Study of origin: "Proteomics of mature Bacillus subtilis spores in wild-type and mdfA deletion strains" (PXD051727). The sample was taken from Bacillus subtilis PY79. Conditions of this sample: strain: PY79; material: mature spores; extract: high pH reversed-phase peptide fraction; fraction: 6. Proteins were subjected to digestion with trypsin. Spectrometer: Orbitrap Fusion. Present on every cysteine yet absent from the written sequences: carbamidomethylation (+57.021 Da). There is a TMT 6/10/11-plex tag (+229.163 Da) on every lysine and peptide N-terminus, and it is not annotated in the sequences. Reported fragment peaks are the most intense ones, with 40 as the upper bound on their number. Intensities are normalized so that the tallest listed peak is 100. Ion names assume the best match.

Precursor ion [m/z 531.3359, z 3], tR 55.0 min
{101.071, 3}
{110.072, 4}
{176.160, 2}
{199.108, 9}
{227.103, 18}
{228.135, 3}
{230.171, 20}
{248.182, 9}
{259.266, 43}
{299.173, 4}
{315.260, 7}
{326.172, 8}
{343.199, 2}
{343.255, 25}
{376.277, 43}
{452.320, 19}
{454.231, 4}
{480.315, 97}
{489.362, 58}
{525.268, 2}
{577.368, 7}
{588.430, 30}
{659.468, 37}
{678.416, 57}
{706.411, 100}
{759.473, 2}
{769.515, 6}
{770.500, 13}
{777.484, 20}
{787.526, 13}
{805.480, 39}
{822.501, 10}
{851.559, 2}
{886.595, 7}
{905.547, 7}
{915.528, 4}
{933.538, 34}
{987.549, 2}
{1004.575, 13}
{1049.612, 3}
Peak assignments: y1 (376.277), y2 (489.362), y3 (588.430), y4 (659.468), y5 (787.526), y6 (886.595), b1 (343.255), b2 (480.315), b3 (577.368), b4 (706.411), b5 (805.480), b6 (933.538), b7 (1004.575), y5-17 (770.500), b6-18 (915.528), b7-17 (987.549), a1 (315.260), a2 (452.320), a4 (678.416), a5 (777.484), a6 (905.547), PE-28 internal (199.108), PE internal (227.103), VQ internal (228.135), VQA internal (299.173), PEV internal (326.172), PEVQ internal (454.231), PEVQA internal (525.268), immonium Q (101.071), immonium H (110.072), cleaved tag (230.171)
Candidate sequences:
1. LHPEVQAVLK [0.99]
Mods: only the fixed ones
Calculated monoisotopic mass: 1590.9863 Da
Mass error: -0.3 ppm
Matched intensity: 90%
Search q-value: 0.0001
Protein: Large ribosomal subunit protein bL9 (rplI, P37437)
Residues: 133-142
Precursor neutral mass: 1590.986 Da
Order taken from the database: none